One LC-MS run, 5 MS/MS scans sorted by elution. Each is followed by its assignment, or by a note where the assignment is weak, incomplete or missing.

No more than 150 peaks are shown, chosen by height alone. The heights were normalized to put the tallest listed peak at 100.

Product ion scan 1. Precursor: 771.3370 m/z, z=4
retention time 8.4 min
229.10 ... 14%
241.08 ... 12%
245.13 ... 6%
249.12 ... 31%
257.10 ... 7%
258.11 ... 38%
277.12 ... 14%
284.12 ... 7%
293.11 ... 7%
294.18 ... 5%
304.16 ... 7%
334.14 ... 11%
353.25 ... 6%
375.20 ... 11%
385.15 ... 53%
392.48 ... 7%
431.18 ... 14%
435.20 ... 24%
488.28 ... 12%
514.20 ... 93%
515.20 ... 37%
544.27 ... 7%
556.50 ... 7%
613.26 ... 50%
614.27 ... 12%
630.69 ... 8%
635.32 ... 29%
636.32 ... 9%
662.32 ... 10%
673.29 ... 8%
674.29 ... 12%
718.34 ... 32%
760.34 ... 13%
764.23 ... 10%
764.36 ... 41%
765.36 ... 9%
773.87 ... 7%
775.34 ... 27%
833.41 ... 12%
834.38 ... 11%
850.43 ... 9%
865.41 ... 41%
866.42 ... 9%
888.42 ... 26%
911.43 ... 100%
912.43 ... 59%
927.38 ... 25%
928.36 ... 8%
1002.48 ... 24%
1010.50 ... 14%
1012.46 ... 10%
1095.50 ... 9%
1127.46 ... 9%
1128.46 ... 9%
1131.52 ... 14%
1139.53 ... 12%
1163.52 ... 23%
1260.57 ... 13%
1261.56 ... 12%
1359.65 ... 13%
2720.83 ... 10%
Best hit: FEGYDLSDIM(ox)QGFGFVEENLTEC(cam)THK (high)
Modifications: oxidation on M10 and carbamidomethylation on C23; Matched intensity: 17%; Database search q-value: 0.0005; Residues the ladder does not order: F1-E2, Y4-D8, I9-V16, E22-K26
Peaks accounted for: 249.12 [a2]; 277.12 [b2]; 334.14 [b3]; 674.29 [y5]; 775.34 [y6]; 888.42 [y7]; 927.38 [b8]; 1002.48 [y8]; 1131.52 [y9]; 1260.57 [y10]

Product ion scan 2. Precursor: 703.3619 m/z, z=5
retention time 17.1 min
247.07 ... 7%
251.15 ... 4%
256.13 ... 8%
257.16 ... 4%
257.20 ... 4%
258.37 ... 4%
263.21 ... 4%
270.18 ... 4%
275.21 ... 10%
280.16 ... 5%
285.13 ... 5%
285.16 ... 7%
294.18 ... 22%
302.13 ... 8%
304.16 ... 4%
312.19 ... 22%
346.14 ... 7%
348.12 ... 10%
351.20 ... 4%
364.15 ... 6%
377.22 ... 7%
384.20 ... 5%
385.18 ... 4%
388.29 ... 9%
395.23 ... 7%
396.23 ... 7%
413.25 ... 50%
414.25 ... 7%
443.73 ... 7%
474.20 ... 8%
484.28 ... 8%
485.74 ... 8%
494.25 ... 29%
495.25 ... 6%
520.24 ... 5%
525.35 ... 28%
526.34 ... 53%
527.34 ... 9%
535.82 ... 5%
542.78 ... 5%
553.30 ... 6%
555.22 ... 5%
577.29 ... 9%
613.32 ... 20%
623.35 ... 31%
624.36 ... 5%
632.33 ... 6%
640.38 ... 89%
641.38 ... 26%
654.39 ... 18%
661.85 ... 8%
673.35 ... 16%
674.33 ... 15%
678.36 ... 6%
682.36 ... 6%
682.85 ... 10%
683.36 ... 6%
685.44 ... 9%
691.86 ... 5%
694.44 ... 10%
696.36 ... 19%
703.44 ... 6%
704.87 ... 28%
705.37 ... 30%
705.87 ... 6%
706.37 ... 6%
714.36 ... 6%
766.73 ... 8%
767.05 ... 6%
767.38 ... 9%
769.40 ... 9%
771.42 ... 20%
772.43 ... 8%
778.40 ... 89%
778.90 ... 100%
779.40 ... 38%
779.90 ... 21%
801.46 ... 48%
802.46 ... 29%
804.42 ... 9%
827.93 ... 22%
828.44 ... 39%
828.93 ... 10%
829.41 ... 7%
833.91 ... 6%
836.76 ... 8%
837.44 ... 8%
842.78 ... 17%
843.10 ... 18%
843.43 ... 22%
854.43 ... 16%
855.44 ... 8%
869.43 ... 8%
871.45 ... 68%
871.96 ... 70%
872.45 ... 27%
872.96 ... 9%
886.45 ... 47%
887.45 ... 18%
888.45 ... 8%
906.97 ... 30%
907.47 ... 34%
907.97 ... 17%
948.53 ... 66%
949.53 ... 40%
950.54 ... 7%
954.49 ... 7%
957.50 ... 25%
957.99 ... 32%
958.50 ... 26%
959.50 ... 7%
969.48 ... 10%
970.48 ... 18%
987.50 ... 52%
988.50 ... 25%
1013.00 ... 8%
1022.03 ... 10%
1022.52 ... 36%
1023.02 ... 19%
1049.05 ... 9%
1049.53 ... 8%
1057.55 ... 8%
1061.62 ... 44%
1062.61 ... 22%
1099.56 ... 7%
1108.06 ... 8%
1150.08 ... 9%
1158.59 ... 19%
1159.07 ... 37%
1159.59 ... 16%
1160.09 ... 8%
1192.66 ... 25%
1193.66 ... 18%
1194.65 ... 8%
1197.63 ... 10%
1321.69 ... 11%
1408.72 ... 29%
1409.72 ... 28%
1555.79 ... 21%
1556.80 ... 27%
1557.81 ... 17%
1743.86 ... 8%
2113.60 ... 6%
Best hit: KQGVLNMDTPLTTAETASVFSEMLFFEHLKK (very high)
Modifications: none; Matched intensity: 74%; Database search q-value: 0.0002; Residues the ladder does not order: K1-Q2, G3-V4
Peaks accounted for: 247.07 [MD internal]; 251.15 [HL internal]; 257.16 [b2]; 257.20 [y2-18]; 270.18 [GVL internal]; 275.21 [y2]; 285.16 [QGV internal]; 294.18 [TPL-18 internal]; 302.13 [TAE internal]; 312.19 [TPL internal]; 348.12 [MDT internal]; 388.29 [y3]; 396.23 [b4-17]; 413.25 [b4]; 414.25 [b4 13C]; 443.73 [b8^2+]; 474.20 [LNMD internal]; 484.28 [PLTTA internal]; 485.74 [b9-17^2+]; 494.25 [b9^2+]; 525.35 [y4]; 526.34 [b5]; 527.34 [b5 13C]; 542.78 [b10^2+]; 613.32 [PLTTAE internal]; 623.35 [b6-17]; 624.36 [b6-17 13C]; 640.38 [b6]; 641.38 [b6 13C]; 654.39 [y5]; 691.86 [b13-17^2+]; 696.36 [y11-17^2+]; 705.37 [y18^3+]; 769.40 [y12-18^2+]; 771.42 [b7]; 778.40 [y12^2+]; 778.90 [y12^2+ 13C]; 801.46 [y6]; 802.46 [y6 13C]; 827.93 [y13^2+]; 828.44 [y13^2+ 13C]; 828.93 [y13^2+ 13C2]; 842.78 [y22^3+]; 869.43 [b8-17]; 871.45 [y14^2+]; 871.96 [y14^2+ 13C]; 886.45 [b8]; 887.45 [b8 13C]; 888.45 [b8 13C2]; 906.97 [y15^2+]; 907.47 [y15^2+ 13C]; 907.97 [y15^2+ 13C2]; 948.53 [y7]; 949.53 [y7 13C]; 950.54 [y7 13C2]; 957.50 [y16^2+]; 957.99 [y16^2+ 13C]; 958.50 [y16^2+ 13C2]; 959.50 [a9]; 969.48 [b9-18]; 970.48 [b9-17]; 987.50 [b9]; 988.50 [b9 13C]; 1013.00 [y17-18^2+]; 1022.03 [y17^2+]; 1057.55 [y18^2+]; 1061.62 [y8]; 1099.56 [y19-17^2+]; 1108.06 [y19^2+]; 1150.08 [y20-17^2+]; 1158.59 [y20^2+]; 1192.66 [y9]; 1193.66 [y9 13C]; 1197.63 [b11]; 1321.69 [y10]; 1408.72 [y11]; 1409.72 [y11 13C]; 1555.79 [y12]; 1556.80 [y12 13C]; 1557.81 [y12 13C2]

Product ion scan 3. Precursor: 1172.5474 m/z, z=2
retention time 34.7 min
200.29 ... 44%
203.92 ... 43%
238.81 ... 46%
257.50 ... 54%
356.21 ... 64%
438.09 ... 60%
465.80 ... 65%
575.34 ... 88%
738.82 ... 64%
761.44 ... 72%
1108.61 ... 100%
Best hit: VLADMAMNDM(ox)QAFESVLESVK (very low); VLADMAM(ox)NDMQAFESVLESVK (very low); VLADM(ox)AMNDMQAFESVLESVK (very low)
Positional isomers that this scan does not fully resolve.
Peaks accounted for (top candidate): 575.34 [y5]; 761.44 [y7]; 1108.61 [y10]

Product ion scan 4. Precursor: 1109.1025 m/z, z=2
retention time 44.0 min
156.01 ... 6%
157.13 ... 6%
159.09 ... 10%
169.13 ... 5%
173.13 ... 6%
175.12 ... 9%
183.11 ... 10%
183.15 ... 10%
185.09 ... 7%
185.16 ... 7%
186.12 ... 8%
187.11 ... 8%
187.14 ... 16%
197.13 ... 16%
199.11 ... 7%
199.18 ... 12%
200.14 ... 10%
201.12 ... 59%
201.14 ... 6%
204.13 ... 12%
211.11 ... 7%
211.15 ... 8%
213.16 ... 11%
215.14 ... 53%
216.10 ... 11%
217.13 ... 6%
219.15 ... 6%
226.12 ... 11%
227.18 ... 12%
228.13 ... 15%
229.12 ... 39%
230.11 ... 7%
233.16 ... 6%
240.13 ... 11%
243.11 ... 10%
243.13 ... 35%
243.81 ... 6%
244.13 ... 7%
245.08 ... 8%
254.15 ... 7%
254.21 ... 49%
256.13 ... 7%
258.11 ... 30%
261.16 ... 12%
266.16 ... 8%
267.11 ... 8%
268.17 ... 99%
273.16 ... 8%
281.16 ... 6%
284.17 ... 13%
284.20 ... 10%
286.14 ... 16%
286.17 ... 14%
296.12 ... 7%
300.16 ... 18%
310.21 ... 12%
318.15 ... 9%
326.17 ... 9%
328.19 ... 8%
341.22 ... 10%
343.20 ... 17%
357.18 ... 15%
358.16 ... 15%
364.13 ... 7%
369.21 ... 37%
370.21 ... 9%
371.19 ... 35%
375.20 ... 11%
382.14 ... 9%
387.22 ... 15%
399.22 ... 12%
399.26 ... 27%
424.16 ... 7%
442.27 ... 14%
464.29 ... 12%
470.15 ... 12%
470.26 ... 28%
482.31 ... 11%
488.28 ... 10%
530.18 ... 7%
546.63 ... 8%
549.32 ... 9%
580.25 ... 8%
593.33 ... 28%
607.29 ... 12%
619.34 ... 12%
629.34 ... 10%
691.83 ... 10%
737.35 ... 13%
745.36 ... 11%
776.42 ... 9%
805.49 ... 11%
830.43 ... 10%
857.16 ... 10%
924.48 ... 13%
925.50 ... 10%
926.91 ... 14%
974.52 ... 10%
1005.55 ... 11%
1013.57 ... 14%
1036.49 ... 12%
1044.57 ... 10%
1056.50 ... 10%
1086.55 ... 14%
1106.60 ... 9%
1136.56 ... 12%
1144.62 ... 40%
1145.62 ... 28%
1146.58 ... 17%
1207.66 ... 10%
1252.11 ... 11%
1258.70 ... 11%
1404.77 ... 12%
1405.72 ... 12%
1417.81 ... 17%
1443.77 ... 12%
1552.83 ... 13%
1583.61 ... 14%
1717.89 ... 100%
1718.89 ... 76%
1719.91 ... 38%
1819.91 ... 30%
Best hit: ATIITPSEFLGNLMQLLNNK (high)
Modifications: none; Matched intensity: 24%; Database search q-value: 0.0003; Residues the ladder does not order: A1-I3, P6-E8, F9-L10, G11-L16, N19-K20
Peaks accounted for: 244.13 [y2-17]; 261.16 [y2]; 268.17 [b3-18]; 286.14 [TPS internal]; 286.17 [b3]; 341.22 [LLN internal]; 375.20 [y3]; 399.26 [b4]; 488.28 [y4]; 1144.62 [y10]; 1145.62 [y10 13C]; 1404.77 [y12]; 1717.89 [y15]; 1718.89 [y15 13C]

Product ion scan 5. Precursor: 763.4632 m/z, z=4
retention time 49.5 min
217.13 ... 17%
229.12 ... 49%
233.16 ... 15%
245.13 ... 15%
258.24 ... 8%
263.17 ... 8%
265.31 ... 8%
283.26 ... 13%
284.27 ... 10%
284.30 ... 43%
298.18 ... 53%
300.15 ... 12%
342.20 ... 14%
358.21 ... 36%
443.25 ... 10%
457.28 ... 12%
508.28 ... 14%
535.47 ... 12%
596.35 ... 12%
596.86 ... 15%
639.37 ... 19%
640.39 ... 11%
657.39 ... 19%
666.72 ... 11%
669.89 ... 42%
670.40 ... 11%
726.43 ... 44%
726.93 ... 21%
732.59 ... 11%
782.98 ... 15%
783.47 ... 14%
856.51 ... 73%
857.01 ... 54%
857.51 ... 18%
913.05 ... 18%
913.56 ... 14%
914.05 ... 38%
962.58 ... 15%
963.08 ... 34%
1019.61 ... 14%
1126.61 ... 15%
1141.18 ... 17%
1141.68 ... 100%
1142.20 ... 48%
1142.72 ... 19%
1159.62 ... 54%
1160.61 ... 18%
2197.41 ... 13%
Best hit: DILTTLLPFLVLFLIFYFLIVRPQR (very high)
Modifications: none; Matched intensity: 46%; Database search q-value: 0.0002; Residues the ladder does not order: D1-I2, T5-L6, P8-L10, Y17-R25
Peaks accounted for: 229.12 [b2]; 342.20 [b3]; 358.21 [LPF internal]; 443.25 [b4]; 457.28 [PFLV internal]; 596.35 [y9^2+]; 596.86 [y9^2+ 13C]; 639.37 [b6-18]; 657.39 [b6]; 669.89 [y10^2+]; 726.43 [y11^2+]; 726.93 [y11^2+ 13C]; 782.98 [y12^2+]; 856.51 [y13^2+]; 857.01 [y13^2+ 13C]; 857.51 [y13^2+ 13C2]; 913.05 [y14^2+]; 962.58 [y15^2+]; 963.08 [y15^2+ 13C]; 1141.18 [y18^2+]

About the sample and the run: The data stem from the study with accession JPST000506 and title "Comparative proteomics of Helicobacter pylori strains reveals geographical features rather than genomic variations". Recorded for this sample: organism: Helicobacter pylori. Protein digestion was performed with trypsin.